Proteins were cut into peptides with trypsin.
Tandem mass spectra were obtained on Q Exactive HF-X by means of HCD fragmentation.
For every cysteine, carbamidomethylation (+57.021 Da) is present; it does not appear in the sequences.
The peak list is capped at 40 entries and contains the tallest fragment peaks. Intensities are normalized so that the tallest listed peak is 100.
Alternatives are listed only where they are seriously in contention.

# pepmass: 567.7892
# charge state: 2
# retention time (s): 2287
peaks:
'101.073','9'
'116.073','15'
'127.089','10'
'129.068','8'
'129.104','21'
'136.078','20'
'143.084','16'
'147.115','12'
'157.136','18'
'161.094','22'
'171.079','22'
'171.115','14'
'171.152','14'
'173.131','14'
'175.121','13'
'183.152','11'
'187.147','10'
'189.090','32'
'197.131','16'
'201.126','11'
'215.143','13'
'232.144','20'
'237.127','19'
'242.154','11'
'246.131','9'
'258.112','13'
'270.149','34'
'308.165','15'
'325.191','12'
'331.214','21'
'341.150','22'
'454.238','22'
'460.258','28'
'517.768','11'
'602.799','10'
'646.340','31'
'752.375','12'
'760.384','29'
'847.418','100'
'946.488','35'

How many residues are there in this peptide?
It contains 10 residues.

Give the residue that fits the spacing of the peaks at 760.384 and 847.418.
gap=87.034; residue=serine (S); residue mass=87.032

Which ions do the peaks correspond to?
175.121 is y1; 232.144 is y2; 331.214 is y3; 460.258 is y4; 646.340 is y5; 760.384 is y6; 847.418 is y7; 946.488 is y8; 189.090 is b2; 171.079 is b2-H2O; 270.149 is b3-H2O; 161.094 is a2; 173.131 is int. TV-CO; 201.126 is int. TV

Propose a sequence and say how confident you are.
STVSNWEVGR
Confidence: 0.99
Other possibilities: -

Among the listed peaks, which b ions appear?
b2.

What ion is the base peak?
The annotation at m/z 847.418 is y7, which stands for the last 7 residues (SNWEVGR), charge 1+.

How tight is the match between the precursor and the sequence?
Calculated m/z 567.7805 implies an error of +15.2 ppm.

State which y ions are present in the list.
y1, y2, y3, y4, y5, y6, y7 and y8.